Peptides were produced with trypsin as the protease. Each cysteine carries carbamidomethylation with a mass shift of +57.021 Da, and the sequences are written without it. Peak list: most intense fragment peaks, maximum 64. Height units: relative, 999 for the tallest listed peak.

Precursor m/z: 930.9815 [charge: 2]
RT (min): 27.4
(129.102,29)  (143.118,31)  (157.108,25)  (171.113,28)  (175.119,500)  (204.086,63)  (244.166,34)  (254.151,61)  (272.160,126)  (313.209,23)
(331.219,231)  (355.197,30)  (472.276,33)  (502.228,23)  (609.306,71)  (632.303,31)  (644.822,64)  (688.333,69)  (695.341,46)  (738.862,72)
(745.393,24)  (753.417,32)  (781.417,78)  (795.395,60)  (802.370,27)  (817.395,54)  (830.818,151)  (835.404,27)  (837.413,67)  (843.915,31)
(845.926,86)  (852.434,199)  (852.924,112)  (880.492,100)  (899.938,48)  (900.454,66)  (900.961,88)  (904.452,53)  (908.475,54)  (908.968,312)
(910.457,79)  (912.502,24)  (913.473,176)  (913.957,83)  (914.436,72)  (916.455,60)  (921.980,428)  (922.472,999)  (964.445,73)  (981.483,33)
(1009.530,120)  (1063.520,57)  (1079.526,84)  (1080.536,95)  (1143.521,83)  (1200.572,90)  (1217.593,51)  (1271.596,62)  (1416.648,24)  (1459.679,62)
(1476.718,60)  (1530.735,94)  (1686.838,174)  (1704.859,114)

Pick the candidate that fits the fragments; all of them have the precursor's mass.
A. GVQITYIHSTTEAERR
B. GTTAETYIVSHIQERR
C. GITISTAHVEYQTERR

Option: C; peptide: GITISTAHVEYQTERR. Per candidate, the matched b and y ions number 8 for A, 6 for B and 22 for C.

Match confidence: very strong, 99%
Peak labels: 143.118 (a2), 157.108 (y1-H2O), 171.113 (b2), 175.119 (y1), 244.166 (a3), 254.151 (b3-H2O), 272.160 (b3), 313.209 (y2-H2O), 331.219 (y2), 472.276 (b5), 609.306 (y9(2+)), 644.822 (y10(2+)), 695.341 (y11(2+)), 738.862 (y12(2+)), 781.417 (b8), 795.395 (y13(2+)), 835.404 (y6-NH3), 837.413 (y14-NH3(2+)), 843.915 (b15(2+)), 845.926 (y14(2+)), 852.434 (y6), 880.492 (b9), 921.980 (prec-H2O(2+)), 922.472 (prec-NH3(2+)), 964.445 (y7-NH3), 981.483 (y7), 1009.530 (b10), 1063.520 (y8-NH3), 1080.536 (y8), 1200.572 (y9-NH3), 1217.593 (y9), 1271.596 (y10-NH3), 1459.679 (y12-NH3), 1476.718 (y12), 1530.735 (b14), 1686.838 (b15)